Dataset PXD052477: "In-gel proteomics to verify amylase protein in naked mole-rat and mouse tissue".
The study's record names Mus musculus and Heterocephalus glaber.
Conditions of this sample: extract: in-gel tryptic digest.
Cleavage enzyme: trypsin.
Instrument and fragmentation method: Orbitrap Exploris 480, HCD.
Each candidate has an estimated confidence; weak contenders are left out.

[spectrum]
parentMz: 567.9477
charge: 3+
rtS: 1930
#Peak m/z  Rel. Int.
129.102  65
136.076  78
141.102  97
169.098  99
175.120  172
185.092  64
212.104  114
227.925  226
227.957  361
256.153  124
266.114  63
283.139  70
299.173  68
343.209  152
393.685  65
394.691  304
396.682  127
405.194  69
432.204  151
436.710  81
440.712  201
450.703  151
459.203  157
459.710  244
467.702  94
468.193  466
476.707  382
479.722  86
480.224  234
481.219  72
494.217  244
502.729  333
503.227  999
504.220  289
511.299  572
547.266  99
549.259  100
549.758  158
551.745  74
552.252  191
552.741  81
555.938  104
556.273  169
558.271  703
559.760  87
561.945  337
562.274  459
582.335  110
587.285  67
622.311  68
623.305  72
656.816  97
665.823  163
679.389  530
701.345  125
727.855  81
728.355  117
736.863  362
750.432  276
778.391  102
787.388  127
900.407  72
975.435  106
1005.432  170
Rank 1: QTAASAGLVDAPAPAPAR with a calcium ion in place of two protons (+37.947 Da) (unlocalised) - 0.90
Source protein: Synapsin-2 (Syn2, A0AAX6QK57); Protein positions: 83-100; Taxon: Heterocephalus glaber; Observed mass: 1700.821 Da
Matched peaks: 141.102 AP-CO internal; 169.098 AP internal; 175.120 y1; 212.104 b2-H2O; 256.153 y5++; 283.139 b3-H2O; 343.209 y3; 511.299 y5; 561.945 prec-H2O+++; 562.274 prec-NH3+++; 582.335 y6; 587.285 b7; 622.311 y13++; 656.816 y14-H2O++; 665.823 y14++; 679.389 y7; 701.345 y15++; 727.855 y16-H2O++; 728.355 y16-NH3++; 736.863 y16++; 750.432 y8; 778.391 y17-H2O++; 787.388 y17++; 1005.432 b11-H2O